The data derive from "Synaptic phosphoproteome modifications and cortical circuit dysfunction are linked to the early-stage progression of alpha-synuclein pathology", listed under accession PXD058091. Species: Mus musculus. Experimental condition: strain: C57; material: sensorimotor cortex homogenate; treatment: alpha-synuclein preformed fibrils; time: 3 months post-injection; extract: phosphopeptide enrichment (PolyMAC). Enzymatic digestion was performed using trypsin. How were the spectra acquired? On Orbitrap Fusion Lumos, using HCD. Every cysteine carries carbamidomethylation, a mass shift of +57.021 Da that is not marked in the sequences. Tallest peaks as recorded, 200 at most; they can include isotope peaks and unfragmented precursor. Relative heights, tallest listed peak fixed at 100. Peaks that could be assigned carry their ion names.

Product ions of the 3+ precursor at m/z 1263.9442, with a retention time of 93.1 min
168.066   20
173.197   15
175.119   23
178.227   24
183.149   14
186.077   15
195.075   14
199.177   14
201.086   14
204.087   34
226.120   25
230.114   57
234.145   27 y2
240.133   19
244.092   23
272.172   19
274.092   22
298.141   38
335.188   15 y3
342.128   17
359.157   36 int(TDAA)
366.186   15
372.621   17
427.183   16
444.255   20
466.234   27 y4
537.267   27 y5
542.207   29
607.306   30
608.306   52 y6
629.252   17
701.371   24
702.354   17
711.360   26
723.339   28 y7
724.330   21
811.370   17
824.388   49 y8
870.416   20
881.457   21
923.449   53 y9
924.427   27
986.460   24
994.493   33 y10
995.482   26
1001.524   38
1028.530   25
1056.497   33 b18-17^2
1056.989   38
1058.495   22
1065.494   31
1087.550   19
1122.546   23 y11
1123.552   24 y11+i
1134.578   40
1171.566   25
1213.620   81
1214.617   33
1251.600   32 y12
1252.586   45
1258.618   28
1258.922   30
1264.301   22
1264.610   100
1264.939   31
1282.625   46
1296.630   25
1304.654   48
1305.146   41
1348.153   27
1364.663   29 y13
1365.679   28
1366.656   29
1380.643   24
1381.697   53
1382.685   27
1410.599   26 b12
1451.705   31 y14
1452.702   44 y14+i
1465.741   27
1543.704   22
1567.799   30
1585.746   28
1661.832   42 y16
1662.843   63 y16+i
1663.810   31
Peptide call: EDQKGQEHTIDELKQDSFPISLEQAVTDAAMTSK, 90%
Molecular formula: C160H257N43O61S
Mass error: +1.5 ppm
Matched intensity: 27%
Bond coverage: 15 of 33
Species: Mus musculus
Precursor neutral mass: 3788.811 Da
Order taken from the database: E1-E12, L13-F18, P19-I20, S33-K34